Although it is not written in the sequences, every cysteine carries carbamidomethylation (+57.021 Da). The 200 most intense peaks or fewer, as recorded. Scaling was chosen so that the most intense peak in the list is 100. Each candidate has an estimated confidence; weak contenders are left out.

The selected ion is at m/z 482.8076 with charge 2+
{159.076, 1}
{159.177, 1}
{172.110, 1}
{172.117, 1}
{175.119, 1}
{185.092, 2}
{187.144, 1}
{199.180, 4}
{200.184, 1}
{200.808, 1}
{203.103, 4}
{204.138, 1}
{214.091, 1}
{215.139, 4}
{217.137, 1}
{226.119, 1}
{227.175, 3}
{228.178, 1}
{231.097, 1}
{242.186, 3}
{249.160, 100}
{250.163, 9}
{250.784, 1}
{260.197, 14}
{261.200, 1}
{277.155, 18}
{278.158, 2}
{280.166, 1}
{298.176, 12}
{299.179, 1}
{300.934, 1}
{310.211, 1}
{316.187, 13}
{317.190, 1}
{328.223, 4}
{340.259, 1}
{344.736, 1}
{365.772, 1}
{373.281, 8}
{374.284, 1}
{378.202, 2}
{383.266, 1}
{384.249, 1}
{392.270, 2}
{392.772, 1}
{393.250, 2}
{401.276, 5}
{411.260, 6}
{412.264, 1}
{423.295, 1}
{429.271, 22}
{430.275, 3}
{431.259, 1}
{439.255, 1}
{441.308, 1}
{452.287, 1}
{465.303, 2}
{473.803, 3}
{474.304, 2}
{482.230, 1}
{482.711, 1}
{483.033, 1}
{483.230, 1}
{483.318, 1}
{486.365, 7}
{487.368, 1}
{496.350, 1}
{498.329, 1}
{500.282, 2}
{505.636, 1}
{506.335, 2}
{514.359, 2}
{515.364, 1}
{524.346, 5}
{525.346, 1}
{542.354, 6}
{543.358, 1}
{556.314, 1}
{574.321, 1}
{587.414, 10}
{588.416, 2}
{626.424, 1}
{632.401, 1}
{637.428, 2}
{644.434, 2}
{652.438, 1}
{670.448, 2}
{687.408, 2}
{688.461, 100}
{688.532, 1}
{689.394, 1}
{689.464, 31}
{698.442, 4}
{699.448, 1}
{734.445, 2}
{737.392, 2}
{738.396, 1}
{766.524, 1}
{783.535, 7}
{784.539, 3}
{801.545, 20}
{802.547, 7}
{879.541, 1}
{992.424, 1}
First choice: YLTTLLIK
Conf.: 50%
Close rivals: YLTTLLLK (confidence 50%)
Observed mass: 963.601 Da
Fragment ions under the best match: 688.461: y_6, 249.160: a_2, 689.464: y_6 isotope, 429.271: internal LTTL, 801.545: y_7, 277.155: b_2, 260.197: y_2, 316.187: internal LTT, 298.176: internal LTT-H2O, 587.414: y_5, 250.163: a_2 isotope, 373.281: y_3, 802.547: y_7 isotope, 486.365: y_4, 783.535: y_7-H2O, 401.276: y_7++, 203.103: internal TT, 199.180: internal LL-CO, 328.223: internal TLL, 215.139: internal LT, 430.275: internal LTTL isotope, 473.803: precursor-H2O++, 227.175: internal LL, 784.539: y_7-H2O isotope, 242.186: y_2-H2O, 588.416: y_5 isotope, 670.448: y_6-H2O, 185.092: internal TT-H2O, 392.270: y_7-H2O++, 278.158: b_2 isotope, 687.408: b_6-H2O, 474.304: precursor-H2O++ isotope, 378.202: b_3, 299.179: internal LTT-H2O isotope, 574.321: b_5-H2O, 187.144: internal LT-CO, 392.772: y_7-H2O++ isotope, 441.308: internal TLLI, 317.190: internal LTT isotope, 340.259: internal LLI, 310.211: internal TLL-H2O, 344.736: y_6++, 374.284: y_3 isotope, 261.200: y_2 isotope, 487.368: y_4 isotope, 228.178: internal LL isotope, 200.184: internal LL-CO isotope

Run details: Sample conditions: organism: Botrytis cinerea; strain: B05.10; material: mycelium; genotype: wild type; medium: YEPD; extract: anti-lactyllysine enriched tryptic peptides. Proteolytic enzyme: trypsin. Fragment spectra were generated by HCD and measured on Q Exactive HF.